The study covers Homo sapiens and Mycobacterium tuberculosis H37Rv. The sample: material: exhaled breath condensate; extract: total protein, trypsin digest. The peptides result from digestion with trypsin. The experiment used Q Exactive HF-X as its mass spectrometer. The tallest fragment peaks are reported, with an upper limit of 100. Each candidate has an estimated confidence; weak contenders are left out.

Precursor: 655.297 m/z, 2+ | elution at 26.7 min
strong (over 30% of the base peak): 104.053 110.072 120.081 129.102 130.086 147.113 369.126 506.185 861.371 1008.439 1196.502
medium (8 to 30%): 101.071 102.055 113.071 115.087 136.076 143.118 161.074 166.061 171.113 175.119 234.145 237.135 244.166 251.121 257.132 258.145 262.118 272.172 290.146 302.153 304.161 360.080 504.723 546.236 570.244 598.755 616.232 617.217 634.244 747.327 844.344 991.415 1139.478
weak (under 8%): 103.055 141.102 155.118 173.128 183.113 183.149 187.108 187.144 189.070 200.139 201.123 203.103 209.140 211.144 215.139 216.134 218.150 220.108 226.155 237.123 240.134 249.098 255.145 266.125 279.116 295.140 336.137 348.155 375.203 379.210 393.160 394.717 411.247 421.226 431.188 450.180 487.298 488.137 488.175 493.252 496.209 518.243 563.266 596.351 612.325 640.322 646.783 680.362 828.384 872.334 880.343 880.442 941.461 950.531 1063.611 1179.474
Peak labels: 101.071 -> immonium Q, 104.053 -> immonium M, 110.072 -> immonium H, 120.081 -> immonium F, 129.102 -> y1-18, 130.086 -> y1-17, 143.118 -> a2, 147.113 -> y1, 161.074 -> int(GM-28), 171.113 -> b2, 189.070 -> int(GM), 251.121 -> int(MF-28), 262.118 -> int(FN), 266.125 -> int(QH), 279.116 -> int(MF), 302.153 -> b3, 336.137 -> int(GMF), 360.080 -> int(HC[Cysteinyl]), 369.126 -> y2, 375.203 -> int(FNI), 379.210 -> int(IQH), 393.160 -> int(MFN), 431.188 -> y6^2+, 450.180 -> int(GMFN), 488.137 -> int(QHC[Cysteinyl]), 488.175 -> y3-18, 493.252 -> int(NIQH), 496.209 -> y7-17^2+, 504.723 -> y7^2+, 506.185 -> y3, 546.236 -> b5-17, 563.266 -> b5, 570.244 -> y8^2+, 598.755 -> y9^2+, 616.232 -> y4-18, 617.217 -> y4-17, 634.244 -> y4, 646.783 -> precursor-17^2+, 747.327 -> y5, 844.344 -> y6-17, 861.371 -> y6, 941.461 -> b8, 991.415 -> y7-17, 1008.439 -> y7, 1139.478 -> y8, 1179.474 -> y9-17, 1196.502 -> y9
What it could be: {"LGMFNIQHC[Cysteinyl]K": "90%"}
PTMs: cysteinylation on C9; Molecular formula: C55H88N16O15S3; Calculated mass: 1308.5777 Da; Explained intensity: 74%; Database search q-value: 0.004; Protein match: Alpha-1-antitrypsin (SERPINA1, P01009); Residues: 248-257; Organism: Homo sapiens; Measured neutral mass: 1308.579 Da; Stretches of unproven order: none